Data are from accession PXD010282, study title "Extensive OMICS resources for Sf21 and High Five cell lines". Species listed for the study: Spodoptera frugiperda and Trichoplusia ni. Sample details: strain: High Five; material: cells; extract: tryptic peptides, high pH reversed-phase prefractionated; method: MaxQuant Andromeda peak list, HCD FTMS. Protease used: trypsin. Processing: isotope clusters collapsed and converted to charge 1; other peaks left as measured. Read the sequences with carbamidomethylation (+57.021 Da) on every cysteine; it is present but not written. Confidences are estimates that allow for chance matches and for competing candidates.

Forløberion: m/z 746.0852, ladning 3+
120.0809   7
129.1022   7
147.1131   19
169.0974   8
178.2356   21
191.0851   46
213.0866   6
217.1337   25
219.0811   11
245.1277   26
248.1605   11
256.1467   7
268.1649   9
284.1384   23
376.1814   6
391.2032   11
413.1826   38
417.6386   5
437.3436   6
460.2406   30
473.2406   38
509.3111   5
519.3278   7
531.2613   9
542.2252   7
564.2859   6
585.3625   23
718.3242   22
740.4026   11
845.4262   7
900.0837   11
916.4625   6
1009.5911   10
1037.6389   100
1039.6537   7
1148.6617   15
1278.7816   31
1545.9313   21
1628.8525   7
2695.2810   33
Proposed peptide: M[Oxidation]APFLDPAVIQPQVKPVLEK
How sure: 90%
Modified residues: oxidation on M1
Chemical formula: C104H170N24O28S
Theoretical neutral mass: 2235.2337 Da
Precursor mass error: +0.0 ppm
Intensity explained: 59%
Stretches of unproven order: M1-A2, P3-D6, P7-V9, I10-Q11, P12-K15, P16-E19
Peaks accounted for:
| m/z | ion |
|---|---|
| 120.08 | imm. F |
| 129.10 | y1-H2O |
| 147.11 | y1 |
| 169.10 | int(AP) |
| 191.09 | a2 |
| 213.09 | int(DP) |
| 217.13 | int(PF-CO) |
| 219.08 | b2 |
| 245.13 | int(PF) |
| 268.16 | int(PAV) |
| 473.24 | int(PFLD) |
| 509.31 | int(PAVIQ) |
| 519.33 | y9++ |
| 585.36 | y5 |
| 1009.59 | y18++ |
| 1037.64 | y9 |
| 1148.66 | y10-NH3 |
| 1278.78 | y11 |
| 1545.93 | y14 |